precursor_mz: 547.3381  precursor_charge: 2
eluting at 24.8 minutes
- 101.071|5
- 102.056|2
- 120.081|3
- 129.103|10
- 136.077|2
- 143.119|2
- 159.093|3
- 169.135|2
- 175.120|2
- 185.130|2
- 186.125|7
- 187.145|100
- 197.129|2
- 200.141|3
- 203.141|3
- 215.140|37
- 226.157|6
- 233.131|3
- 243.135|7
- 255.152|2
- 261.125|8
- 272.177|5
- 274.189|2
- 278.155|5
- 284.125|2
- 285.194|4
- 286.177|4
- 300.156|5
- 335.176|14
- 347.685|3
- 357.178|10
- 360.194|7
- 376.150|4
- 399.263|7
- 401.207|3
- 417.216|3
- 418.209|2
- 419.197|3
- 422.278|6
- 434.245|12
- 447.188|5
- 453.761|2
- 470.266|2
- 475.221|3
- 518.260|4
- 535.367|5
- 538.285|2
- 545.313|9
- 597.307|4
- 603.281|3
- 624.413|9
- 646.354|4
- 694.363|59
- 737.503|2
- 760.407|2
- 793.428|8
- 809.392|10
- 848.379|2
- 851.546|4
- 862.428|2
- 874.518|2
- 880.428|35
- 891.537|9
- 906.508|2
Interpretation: IENLPKPVIA (confidence 0.65)
Measured neutral mass: 1092.662 Da
Annotation:
102.056	imm. E
185.130	y2-H2O
203.141	y2
215.140	a2
243.135	b2
357.178	b3
399.263	y4
470.266	b4
624.413	y6
737.503	y7
851.546	y8
874.518	b8-NH3
891.537	b8

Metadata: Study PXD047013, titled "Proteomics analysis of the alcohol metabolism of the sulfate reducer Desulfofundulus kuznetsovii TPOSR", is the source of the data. Sampled organism(s): Desulfofundulus sp. TPOSR. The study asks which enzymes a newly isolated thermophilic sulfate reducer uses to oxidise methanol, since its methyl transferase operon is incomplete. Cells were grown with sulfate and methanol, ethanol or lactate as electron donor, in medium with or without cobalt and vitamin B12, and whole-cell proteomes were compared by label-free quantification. The digest was prepared with trypsin. The measurements used Orbitrap Exploris 480 as the mass spectrometer and HCD for fragmentation.